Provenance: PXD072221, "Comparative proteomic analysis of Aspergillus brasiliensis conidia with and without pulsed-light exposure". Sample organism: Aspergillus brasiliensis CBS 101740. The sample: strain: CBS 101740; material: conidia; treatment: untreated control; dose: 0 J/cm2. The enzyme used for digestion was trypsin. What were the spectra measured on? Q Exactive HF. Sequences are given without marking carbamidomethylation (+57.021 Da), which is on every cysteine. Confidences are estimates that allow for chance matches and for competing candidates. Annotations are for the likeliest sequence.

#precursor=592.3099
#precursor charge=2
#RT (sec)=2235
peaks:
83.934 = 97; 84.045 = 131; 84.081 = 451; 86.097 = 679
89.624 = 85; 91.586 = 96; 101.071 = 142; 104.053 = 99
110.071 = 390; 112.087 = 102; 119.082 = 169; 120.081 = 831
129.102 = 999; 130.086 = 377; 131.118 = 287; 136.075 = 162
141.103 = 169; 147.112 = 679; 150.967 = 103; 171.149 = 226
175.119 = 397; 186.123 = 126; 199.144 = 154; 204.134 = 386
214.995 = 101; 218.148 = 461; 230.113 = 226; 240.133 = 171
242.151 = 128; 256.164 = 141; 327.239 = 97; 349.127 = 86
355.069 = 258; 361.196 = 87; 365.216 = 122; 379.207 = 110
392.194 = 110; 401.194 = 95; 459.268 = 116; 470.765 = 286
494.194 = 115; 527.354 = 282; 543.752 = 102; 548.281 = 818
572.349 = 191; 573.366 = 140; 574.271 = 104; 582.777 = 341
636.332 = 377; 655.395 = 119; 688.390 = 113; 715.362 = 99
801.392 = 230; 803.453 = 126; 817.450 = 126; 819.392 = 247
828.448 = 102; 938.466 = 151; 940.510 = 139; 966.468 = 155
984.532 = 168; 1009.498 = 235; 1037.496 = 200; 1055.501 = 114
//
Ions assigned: {"y1-H2O+": 129.10, "immonium F": 120.08, "b4+": 548.28, "immonium L/I": 86.10, "y1+": 147.11, "y2+": 218.15, "immonium K-NH3": 84.08, "y1-NH3+": 130.09, "y6+": 636.33, "b7+": 819.39, "a9+": 1009.50, "b7-H2O+": 801.39, "b9+": 1037.50, "immonium Y": 136.08, "b8+": 966.47, "a8+": 938.47, "y3+": 365.22, "immonium R-NH3": 112.09, "b7-H2O++": 401.19}
Sequences that fit:
  YRLDPSSFAK	good
Calculated mass: 1182.6033 Da
Mass error: +1.6 ppm
Matched intensity: 50%
Cleavages seen: 4 of 9
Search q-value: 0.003
Source protein: Mitochondrial outer membrane protein porin (ASPBRDRAFT_31085, A0A1L9UIC0)
Organism: Aspergillus brasiliensis
Precursor neutral mass: 1182.605 Da